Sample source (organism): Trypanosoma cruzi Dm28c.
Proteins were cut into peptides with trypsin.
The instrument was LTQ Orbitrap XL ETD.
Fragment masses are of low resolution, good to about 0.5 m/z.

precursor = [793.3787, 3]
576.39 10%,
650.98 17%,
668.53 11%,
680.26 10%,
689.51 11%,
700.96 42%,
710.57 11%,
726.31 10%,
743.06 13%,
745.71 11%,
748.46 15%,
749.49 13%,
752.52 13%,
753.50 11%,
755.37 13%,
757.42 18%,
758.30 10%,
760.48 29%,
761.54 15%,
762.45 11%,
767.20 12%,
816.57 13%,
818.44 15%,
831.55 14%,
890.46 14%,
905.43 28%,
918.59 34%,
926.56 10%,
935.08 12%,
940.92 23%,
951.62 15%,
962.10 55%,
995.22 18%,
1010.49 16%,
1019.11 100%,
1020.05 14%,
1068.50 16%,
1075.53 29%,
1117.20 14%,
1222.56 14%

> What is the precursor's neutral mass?
Result 2377.114 Da; calc: (m/z − 1.00728) × 3.

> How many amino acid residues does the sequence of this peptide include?
Length: 23 residues.

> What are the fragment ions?
y5 576.39, y12++ 650.98, y6 689.51, y14++ 743.06, y7 760.48, y7 isotope 761.54, y15++ 816.57, y8 831.55, y17++ 918.59, b19++ 951.62, y18++ 962.10, b20++ 995.22, y19++ 1019.11, y20++ 1075.53

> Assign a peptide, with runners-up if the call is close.
NGGLNSGFM(+15.99)IAHC(+57.02)TAAALVSENK (99%)